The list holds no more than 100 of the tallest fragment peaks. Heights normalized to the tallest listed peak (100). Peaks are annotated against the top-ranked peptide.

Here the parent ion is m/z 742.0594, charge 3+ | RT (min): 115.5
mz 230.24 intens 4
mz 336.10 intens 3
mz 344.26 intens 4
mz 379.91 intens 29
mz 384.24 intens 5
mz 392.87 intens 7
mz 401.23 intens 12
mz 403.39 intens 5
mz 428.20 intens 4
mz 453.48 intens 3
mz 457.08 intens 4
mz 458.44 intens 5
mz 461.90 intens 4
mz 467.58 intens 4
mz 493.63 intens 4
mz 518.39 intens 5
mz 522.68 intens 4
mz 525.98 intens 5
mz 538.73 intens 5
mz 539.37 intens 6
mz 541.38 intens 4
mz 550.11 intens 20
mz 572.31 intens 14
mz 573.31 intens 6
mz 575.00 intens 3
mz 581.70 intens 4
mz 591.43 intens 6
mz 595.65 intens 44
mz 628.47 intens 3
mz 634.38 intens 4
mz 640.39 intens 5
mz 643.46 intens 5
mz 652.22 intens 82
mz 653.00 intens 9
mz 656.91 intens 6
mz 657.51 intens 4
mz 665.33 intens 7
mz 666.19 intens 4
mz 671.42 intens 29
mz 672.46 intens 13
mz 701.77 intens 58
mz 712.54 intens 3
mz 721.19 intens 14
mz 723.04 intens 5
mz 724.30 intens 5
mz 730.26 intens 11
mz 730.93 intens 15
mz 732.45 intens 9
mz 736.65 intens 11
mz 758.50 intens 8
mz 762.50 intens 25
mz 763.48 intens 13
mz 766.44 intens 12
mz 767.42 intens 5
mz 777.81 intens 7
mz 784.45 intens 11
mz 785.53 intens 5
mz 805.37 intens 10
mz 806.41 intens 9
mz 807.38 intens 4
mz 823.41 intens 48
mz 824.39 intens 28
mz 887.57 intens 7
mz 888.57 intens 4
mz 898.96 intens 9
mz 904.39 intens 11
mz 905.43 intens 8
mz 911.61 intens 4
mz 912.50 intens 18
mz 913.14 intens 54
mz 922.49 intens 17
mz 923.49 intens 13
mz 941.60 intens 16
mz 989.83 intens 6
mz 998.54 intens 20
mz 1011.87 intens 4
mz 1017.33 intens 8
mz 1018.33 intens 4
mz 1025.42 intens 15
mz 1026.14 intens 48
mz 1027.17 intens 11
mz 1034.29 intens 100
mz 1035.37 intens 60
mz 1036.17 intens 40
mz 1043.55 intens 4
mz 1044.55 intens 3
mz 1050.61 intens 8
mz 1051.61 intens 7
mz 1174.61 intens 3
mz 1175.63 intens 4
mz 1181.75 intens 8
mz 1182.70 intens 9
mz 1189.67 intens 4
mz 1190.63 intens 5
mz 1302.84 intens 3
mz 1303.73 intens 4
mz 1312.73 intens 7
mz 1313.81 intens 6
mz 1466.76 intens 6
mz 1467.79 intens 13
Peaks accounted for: 344.26 [b1]; 379.91 [y4++]; 401.23 [y3 or b2]; 458.44 [b3]; 572.31 [b4]; 573.31 [b4 M+1]; 591.43 [y7++]; 656.91 [y8++]; 671.42 [b5]; 672.46 [b5 M+1]; 721.19 [y9++]; 758.50 [y4]; 766.44 [b6-H2O]; 784.45 [b6]; 785.53 [b6 M+1]; 887.57 [y5]; 888.57 [y5 M+1]; 1025.42 [b14++ or b8-H2O]; 1043.55 [b8]; 1044.55 [b8 M+1]; 1050.61 [y6]; 1174.61 [b9]; 1181.75 [y7]; 1312.73 [y8]; 1313.81 [y8 M+1]; 1466.76 [b11]
Best hit: [+229.1629]-NGGNVLQMMYEK[+229.1629]PER, confident
Mods: a TMT 6/10/11-plex tag on the N-terminus and a TMT 6/10/11-plex tag on K12
Chemical formula: C90[13C]8H160N24[15N]2O28S2
Calculated monoisotopic mass: 2223.1546 Da
Mass error: +0.8 ppm
Intensity explained: 19%
Cleavages seen: 10 of 14
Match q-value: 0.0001

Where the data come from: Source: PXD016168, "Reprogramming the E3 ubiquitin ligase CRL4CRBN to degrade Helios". Sample: Homo sapiens. Sample conditions: run type: fraction series; strain: Jurkat; material: cells; health: T-cell acute lymphoblastic leukemia cell line; time: 4 hours; tmt channels: vehicle (DMSO) x3, ALV1 1 µM, ALV2 1 µM; fraction: 14. Proteins were digested with trypsin. Tandem mass spectra were obtained on Orbitrap Fusion Lumos by means of CID fragmentation. MS2 resolution: low (0.5 m/z tolerance).